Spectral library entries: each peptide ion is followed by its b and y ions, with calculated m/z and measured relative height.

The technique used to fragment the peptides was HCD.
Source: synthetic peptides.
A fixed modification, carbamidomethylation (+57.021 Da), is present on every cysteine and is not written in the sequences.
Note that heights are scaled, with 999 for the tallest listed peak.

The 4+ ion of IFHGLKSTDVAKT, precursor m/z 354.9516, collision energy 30
    120.066 = 999 "y1"
    199.613 = 40 "b3 2+"
    209.637 = 50 "y4 2+"
    248.160 = 649 "y2"
    261.160 = 60 "b2"
    317.674 = 80 "y6 2+"
    319.198 = 829 "y3"
    361.190 = 160 "y7 2+"
    386.216 = 450 "y11 3+"
    398.219 = 220 "b3"
    418.266 = 350 "y4"
    425.237 = 100 "y8 2+"
    435.238 = 160 "y12 3+"
    455.240 = 500 "b4"
    500.267 = 170 "b9 2+"
    510.290 = 250 "y10 2+"
    533.293 = 230 "y5"
    568.324 = 150 "b5"
    578.820 = 70 "y11 2+"
    634.341 = 140 "y6"
    721.373 = 220 "y7"
    783.451 = 40 "b7"
    849.468 = 70 "y8"

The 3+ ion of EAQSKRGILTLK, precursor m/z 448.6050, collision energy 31
    147.113 = 999 "y1"
    201.087 = 80 "b2"
    237.668 = 10 "y4 2+"
    260.197 = 210 "y2"
    329.146 = 20 "b3"
    400.771 = 170 "y7 2+"
    464.819 = 190 "y8 2+"
    474.329 = 110 "y4"
    492.285 = 30 "b9 2+"
    508.335 = 999 "y9 2+"
    542.809 = 50 "b10 2+"
    572.364 = 669 "y10 2+"
    599.351 = 200 "b11 2+"
    607.883 = 360 "y11 2+"
    983.563 = 10 "b9"

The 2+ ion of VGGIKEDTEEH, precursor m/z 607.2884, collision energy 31
    156.077 = 999 "y1"
    214.119 = 220 "b3"
    285.119 = 270 "y2"
    327.203 = 100 "b4"
    444.191 = 110 "y7 2+"
    529.243 = 170 "y9 2+"
    529.754 = 120 "b10 2+"
    557.754 = 669 "y10 2+"
    630.237 = 170 "y5"
    699.367 = 120 "b7"
    759.279 = 250 "y6"
    887.374 = 310 "y7"
    929.457 = 180 "b9"
    1058.500 = 470 "b10"

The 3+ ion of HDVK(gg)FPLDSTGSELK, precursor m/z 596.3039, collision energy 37
    127.050 = 20 "b2 2+"
    147.113 = 260 "y1"
    253.093 = 819 "b2"
    260.197 = 390 "y2"
    297.653 = 50 "b4 2+"
    352.162 = 450 "b3"
    389.239 = 80 "y3"
    419.714 = 140 "b6 2+"
    476.271 = 170 "y4"
    523.772 = 110 "y10 2+"
    533.293 = 350 "y5"
    533.769 = 20 "b8 2+"
    594.299 = 440 "b4"
    597.306 = 20 "y11 2+"
    634.341 = 280 "y6"
    721.373 = 519 "y7"
    741.368 = 529 "b5"
    836.400 = 999 "y8"
    838.421 = 40 "b6"
    949.484 = 300 "y9"
    951.505 = 40 "b7"
    1046.536 = 300 "y10"
    1193.605 = 40 "y11"